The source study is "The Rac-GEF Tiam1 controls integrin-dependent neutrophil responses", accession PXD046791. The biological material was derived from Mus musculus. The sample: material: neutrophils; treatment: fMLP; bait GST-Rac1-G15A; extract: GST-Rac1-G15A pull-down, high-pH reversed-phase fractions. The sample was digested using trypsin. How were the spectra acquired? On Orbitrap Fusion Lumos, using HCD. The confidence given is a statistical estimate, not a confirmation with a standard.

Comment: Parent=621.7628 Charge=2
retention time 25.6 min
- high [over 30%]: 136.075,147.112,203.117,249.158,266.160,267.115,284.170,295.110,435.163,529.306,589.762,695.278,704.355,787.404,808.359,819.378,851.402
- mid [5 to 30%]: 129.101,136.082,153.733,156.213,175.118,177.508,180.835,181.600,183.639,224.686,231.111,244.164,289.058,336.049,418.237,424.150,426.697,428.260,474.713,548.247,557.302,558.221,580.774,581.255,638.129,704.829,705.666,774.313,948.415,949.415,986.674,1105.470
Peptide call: M[Oxidation]FEDRLC[Trioxidation]HK
Confidence: 0.90
PTMs: oxidation on M1 and trioxidation on C7
Molecular formula: C50H79N15O18S2
Theoretical neutral mass: 1241.5169 Da
Precursor error: -4.7 ppm
Bonds covered: 7 of 8
Interpreted peaks: y2 284.17; precursor-CH4SO²⁺ 589.76; a2 267.12; y3 435.16; b6 808.36; y1 147.11; b2 295.11; b5 695.28; y5 704.36; y2-H2O 266.16; y6 819.38; y7 iso1 949.42; y4 548.25; y7 948.42; y1-H2O 129.10; b3 424.15; b2-CH4SO 231.11; y7²⁺ 474.71